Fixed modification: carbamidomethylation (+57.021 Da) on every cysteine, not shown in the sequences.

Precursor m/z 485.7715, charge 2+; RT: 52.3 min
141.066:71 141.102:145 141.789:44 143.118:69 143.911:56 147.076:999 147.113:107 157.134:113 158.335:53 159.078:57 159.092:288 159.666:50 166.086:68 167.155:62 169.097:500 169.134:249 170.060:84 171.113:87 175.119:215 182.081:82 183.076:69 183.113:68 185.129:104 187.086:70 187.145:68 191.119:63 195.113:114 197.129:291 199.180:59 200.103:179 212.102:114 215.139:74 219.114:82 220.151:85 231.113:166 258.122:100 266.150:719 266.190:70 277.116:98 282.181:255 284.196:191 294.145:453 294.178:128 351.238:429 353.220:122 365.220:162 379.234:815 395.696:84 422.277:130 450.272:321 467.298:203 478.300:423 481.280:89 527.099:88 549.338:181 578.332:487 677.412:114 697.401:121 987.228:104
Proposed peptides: {"VPPAIAQFQ": 0.99}
Modifications: none | Chemical formula: C46H71N11O12 | Calculated mass: 969.5284 Da | Mass error: +0.1 ppm | Intensity explained: 54% | Observed mass: 969.528 Da | Termini: one end was not made by the enzyme | Order not fixed by the main ion series: V1-P2
Fragment assignments: 147.076 [y1]; 169.134 [a2]; 197.129 [b2]; 266.150 [internal PPA]; 266.190 [a3]; 277.116 [y2-NH3]; 282.181 [internal PAI]; 294.145 [y2]; 294.178 [b3]; 353.220 [internal PAIA]; 365.220 [b4]; 379.234 [internal PPAI]; 450.272 [internal PPAIA]; 478.300 [b5]; 481.280 [internal PAIAQ]; 549.338 [b6]; 578.332 [internal PPAIAQ]

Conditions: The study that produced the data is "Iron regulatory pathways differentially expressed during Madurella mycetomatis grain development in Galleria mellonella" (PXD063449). Derived from Madurella mycetomatis. Proteolytic enzyme: trypsin. Spectra from Q Exactive, fragmentation method HCD.